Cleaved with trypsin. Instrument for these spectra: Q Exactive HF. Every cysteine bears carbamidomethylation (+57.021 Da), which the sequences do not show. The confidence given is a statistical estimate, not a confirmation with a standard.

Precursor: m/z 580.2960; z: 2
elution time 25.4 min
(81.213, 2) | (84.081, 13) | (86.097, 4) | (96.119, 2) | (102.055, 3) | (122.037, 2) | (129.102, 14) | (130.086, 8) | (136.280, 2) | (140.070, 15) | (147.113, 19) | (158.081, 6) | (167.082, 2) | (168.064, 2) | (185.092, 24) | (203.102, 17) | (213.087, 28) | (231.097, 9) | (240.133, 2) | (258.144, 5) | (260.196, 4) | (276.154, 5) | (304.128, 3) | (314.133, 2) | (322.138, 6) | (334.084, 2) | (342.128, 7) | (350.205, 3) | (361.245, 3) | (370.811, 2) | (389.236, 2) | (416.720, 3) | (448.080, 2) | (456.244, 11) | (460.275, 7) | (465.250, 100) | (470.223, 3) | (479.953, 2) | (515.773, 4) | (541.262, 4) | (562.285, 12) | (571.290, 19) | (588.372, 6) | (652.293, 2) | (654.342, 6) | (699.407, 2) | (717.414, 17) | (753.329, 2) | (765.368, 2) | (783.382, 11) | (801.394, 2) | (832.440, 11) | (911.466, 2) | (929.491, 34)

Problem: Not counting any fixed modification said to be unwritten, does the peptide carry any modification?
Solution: Modifications to report: none.

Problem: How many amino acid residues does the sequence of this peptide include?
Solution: 10 residues in total.

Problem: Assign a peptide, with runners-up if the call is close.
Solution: ETPDEKALEK
Assignment confidence: confident, 99%
Next best: none in contention

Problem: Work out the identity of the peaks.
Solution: Imm-K-NH3 84.081 | Imm-L/I 86.097 | a1 102.055 | y1-H2O 129.102 | y1-NH3 130.086 | y1 147.113 | a2 203.102 | b2-H2O 213.087 | b2 231.097 | y2-H2O 258.144 | y2 276.154 | internal TPD 314.133 | internal PDE 342.128 | y6-H2O(2+) 350.205 | y3 389.236 | y7(2+) 416.720 | y8-H2O(2+) 456.244 | y4 460.275 | y8(2+) 465.250 | internal PDEK 470.223 | y9(2+) 515.773 | internal PDEKA 541.262 | precursor-H2O(2+) 571.290 | y5 588.372 | internal PDEKAL 654.342 | y6-H2O 699.407 | y6 717.414 | y7 832.440 | y8 929.491